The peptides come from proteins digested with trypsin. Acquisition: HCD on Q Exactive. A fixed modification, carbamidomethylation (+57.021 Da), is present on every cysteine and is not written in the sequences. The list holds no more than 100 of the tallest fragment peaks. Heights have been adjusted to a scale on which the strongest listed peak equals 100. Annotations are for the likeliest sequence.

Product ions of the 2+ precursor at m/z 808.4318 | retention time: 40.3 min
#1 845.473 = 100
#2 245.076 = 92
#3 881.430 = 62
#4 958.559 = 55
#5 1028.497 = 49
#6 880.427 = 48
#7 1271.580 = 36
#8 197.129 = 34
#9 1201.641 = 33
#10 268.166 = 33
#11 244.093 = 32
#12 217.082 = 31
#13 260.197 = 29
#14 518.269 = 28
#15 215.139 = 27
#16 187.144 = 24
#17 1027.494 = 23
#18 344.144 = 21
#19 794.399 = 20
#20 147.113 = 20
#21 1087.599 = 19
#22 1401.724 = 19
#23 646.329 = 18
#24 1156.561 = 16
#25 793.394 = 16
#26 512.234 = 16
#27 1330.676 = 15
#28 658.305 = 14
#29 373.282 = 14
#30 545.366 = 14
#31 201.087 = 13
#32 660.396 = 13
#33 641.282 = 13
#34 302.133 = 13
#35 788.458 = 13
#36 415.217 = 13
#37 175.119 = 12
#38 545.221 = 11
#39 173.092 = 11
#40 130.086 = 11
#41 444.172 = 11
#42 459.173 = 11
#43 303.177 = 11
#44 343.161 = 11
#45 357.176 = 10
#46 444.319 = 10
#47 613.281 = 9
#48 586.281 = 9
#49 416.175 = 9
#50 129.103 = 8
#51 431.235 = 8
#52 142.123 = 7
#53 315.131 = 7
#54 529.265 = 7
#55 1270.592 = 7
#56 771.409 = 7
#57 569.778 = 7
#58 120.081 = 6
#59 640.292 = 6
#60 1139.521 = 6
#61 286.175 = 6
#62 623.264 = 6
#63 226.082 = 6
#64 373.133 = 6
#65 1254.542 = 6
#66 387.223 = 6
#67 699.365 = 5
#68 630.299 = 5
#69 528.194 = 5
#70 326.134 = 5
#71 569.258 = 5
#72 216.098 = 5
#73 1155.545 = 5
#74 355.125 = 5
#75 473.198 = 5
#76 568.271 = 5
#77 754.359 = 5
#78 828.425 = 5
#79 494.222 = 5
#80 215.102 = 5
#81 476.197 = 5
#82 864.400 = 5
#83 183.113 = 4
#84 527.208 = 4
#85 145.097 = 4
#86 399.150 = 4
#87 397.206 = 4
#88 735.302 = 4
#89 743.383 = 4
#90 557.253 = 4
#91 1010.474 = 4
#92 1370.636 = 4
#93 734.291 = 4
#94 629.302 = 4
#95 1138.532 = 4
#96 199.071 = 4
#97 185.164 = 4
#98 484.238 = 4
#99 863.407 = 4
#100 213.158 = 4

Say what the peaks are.
y8 = 845.473; y9 = 958.559; b2-H2O = 197.129; y11 = 1201.641; b3-H2O = 268.166; y2 = 260.197; b2 = 215.139; a2 = 187.144; y1 = 147.113; y10 = 1087.599; y13 = 1401.724; b5-NH3 = 512.234; y12 = 1330.676; b6 = 658.305; y3 = 373.282; y5 = 545.366; y6 = 660.396; b6-NH3 = 641.282; internal TAE = 302.133; y7 = 788.458; b4 = 415.217; y1-NH3 = 130.086; internal AENE = 444.172; internal NEL = 357.176; y4 = 444.319; internal TAEN = 416.175; y1-H2O = 129.103; internal AEN = 315.131; b5 = 529.265; b6-H2O = 640.292; b3 = 286.175; internal ENE = 373.133; a4 = 387.223; internal ENE-H2O = 355.125; b7-NH3 = 754.359; b4-H2O = 397.206; y14-NH3++ = 743.383

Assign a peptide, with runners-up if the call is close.
#1 ITAENELGQDTAIIK - 99%
Further peaks fit a co-eluting peptide: DEVDQFSFQSQQR (2+, m/z 807.36): y1 = 175.119; b2 = 245.076; y2 = 303.177; b3 = 344.144; y3 = 431.235; b4 = 459.173; y4 = 518.269; y5 = 646.329; y6 = 793.394; y7 = 880.427; y8 = 1027.494